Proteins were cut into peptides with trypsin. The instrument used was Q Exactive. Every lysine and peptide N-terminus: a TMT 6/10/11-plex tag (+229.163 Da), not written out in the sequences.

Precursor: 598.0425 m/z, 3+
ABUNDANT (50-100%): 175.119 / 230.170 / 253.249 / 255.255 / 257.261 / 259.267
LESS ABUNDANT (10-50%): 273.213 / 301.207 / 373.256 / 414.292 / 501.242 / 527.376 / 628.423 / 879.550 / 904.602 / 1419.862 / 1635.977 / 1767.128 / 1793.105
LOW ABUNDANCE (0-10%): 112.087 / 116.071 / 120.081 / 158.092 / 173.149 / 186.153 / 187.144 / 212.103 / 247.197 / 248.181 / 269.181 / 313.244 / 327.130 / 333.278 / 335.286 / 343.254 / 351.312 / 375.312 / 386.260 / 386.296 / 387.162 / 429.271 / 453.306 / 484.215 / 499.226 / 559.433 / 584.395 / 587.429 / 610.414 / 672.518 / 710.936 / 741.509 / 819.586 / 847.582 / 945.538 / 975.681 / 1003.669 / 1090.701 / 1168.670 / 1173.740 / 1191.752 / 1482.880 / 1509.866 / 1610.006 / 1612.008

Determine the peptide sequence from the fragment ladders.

The precursor sits at m/z 598.0425 with charge 3+, so the neutral mass is 1791.106 Da.

From the C-terminus, the y series, with water plus one proton (19.018) as its origin:
y1 175.119: +156.101 = R
y3 373.256: +198.137 = a mass that would fit V + V
y ion 945.538: +572.282 = an open gap
Remainder from the last y ion to MH+: 846.57 = an open gap

b series, N-terminal end first, starting from the mass of a proton (1.007):
b1 587.429: +586.422 = K(+229.16) with the terminal +229.16
b3 847.582: +260.153 = maybe F + L/I; order not shown
b4 904.602: +57.020 = G
b5 1003.669: +99.067 = V
b6 1090.701: +87.032 = S
b7 1191.752: +101.051 = T
b9 1419.862: +228.110 = maybe D + L/I, or E + V, or M + P; order not shown
From the end of the b ladder to the whole peptide (MH+, less water): 354.24 = an open gap

Putting the steps together: K<260.153>GVST<228.110><198.137>R. This is not a full sequence.

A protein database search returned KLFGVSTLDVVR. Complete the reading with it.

Gap 260.153 -> LF (260.152)
Gap 228.110 -> LD (228.111)
Gap 198.137 -> VV (198.137)
Whole peptide: calculated 1791.102 Da, measured 1791.106.

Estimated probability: 99%
Peak annotations:
ion	m/z
immonium R-NH3	112.087
immonium F	120.081
y1-NH3+	158.092
y1+	175.119
cleaved tag	230.170
y3+	373.256
a1+	559.433
b1+	587.429
a2+	672.518
a3+	819.586
b3+	847.582
b4+	904.602
y9+	945.538
a5+	975.681
b5+	1003.669
b6+	1090.701
b7-H2O+	1173.740
b7+	1191.752
b9+	1419.862